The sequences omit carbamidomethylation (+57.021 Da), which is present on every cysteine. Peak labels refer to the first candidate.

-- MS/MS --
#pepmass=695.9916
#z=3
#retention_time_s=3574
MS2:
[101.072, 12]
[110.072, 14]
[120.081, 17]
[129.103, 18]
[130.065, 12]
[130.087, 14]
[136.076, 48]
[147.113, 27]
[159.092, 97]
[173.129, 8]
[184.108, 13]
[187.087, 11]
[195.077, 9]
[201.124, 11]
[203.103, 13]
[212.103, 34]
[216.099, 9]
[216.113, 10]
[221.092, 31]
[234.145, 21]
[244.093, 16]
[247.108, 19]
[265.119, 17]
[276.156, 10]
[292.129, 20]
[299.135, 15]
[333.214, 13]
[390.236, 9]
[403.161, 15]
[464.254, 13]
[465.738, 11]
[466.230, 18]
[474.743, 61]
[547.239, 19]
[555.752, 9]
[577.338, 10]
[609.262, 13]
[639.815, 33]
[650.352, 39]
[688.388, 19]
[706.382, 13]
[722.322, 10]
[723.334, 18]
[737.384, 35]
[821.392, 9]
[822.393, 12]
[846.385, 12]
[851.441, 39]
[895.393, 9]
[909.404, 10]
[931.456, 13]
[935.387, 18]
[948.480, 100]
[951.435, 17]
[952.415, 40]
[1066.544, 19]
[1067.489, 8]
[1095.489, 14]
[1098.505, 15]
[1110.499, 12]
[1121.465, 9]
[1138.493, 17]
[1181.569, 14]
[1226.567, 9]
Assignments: 110.072 [H immonium]; 129.103 [y1-H2O]; 130.087 [y1-NH3]; 136.076 [Y immonium]; 147.113 [y1]; 159.092 [W immonium]; 184.108 [internal PN-CO]; 212.103 [internal PN]; 216.099 [a2]; 221.092 [internal YG]; 234.145 [y2]; 244.093 [b2]; 299.135 [internal PNS]; 333.214 [y3]; 390.236 [y4]; 465.738 [y9-H2O++]; 466.230 [y9-NH3++]; 474.743 [y9++]; 609.262 [b5]; 650.352 [y6]; 737.384 [y7]; 895.393 [b7]; 931.456 [y9-NH3]; 935.387 [b8-NH3]; 948.480 [y9]; 952.415 [b8]; 1110.499 [a9]; 1121.465 [b9-NH3]; 1138.493 [b9]
Peptide call: NEVHER[Deamidated]EGWPNSPYGVSK - strong; else N[Deamidated]EVHEREGWPNSPYGVSK - very weak
The doubt is over which residue is modified.
Mods: citrullination on R6; Theoretical neutral mass: 2084.9552 Da; Mass error: -1.1 ppm; Intensity explained: 60%; Bonds covered: 11 of 17; Source protein: Carbonyl reductase [NADPH] 3 (CBR3, O75828); Position in protein: 181-198

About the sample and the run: The sample comes from Homo sapiens. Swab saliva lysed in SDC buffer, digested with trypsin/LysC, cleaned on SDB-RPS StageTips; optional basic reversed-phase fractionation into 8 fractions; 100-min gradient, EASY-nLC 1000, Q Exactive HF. Recorded for this sample: material: saliva; clinical group: healthy; fraction: 1. The digestion used trypsin. Ion dissociation was performed by HCD.